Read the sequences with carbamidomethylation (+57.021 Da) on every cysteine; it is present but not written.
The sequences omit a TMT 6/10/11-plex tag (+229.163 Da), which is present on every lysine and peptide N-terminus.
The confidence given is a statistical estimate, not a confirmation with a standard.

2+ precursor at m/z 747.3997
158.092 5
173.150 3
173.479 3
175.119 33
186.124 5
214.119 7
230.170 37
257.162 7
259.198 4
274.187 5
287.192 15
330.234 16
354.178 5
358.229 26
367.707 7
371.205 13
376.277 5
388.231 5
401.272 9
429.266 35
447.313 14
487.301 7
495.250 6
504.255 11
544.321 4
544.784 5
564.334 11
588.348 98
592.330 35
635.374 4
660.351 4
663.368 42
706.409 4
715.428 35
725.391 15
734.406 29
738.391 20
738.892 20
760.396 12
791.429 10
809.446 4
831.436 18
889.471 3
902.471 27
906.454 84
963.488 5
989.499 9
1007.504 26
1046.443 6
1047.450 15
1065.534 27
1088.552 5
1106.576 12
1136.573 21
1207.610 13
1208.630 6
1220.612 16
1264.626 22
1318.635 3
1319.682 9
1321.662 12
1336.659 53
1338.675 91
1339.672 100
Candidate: GAAYAAGDTVNVR
Est. probability: 99%
Mass error: +0.8 ppm
Bonds covered: 12 of 12
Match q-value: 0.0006
Measured neutral mass: 1492.785 Da
Specificity: one end was not made by the enzyme
Fragment assignments: {"158.092": "y(1)-NH3", "175.119": "y(1)", "186.124": "int VN-CO", "214.119": "int VN", "230.170": "cleaved tag", "257.162": "y(2)-NH3", "259.198": "a(1)", "274.187": "y(2)", "287.192": "b(1)", "330.234": "a(2)", "358.229": "b(2)", "371.205": "y(3)-NH3", "388.231": "y(3)", "401.272": "a(3)", "429.266": "b(3)", "487.301": "y(4)", "564.334": "a(4)", "588.348": "y(5)", "592.330": "b(4)", "635.374": "a(5)", "663.368": "b(5)", "706.409": "a(6)", "734.406": "b(6)", "738.391": "parent-H2O 2+", "738.892": "parent-NH3 2+", "760.396": "y(7)", "791.429": "b(7)", "831.436": "y(8)", "902.471": "y(9)", "906.454": "b(8)", "989.499": "b(9)-H2O", "1007.504": "b(9)", "1065.534": "y(10)", "1088.552": "b(10)-H2O", "1106.576": "b(10)", "1136.573": "y(11)", "1207.610": "y(12)", "1220.612": "b(11)", "1319.682": "b(12)"}

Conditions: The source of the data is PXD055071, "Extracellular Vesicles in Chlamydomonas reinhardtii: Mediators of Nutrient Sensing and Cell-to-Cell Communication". The sample was prepared from Chlamydomonas reinhardtii. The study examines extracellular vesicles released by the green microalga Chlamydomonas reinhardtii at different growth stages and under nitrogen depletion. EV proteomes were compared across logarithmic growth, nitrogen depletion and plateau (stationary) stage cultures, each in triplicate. Recorded for this sample: material: extracellular vesicles from culture medium. Digestion protease: trypsin. Fragment spectra were generated by HCD and measured on Orbitrap Fusion.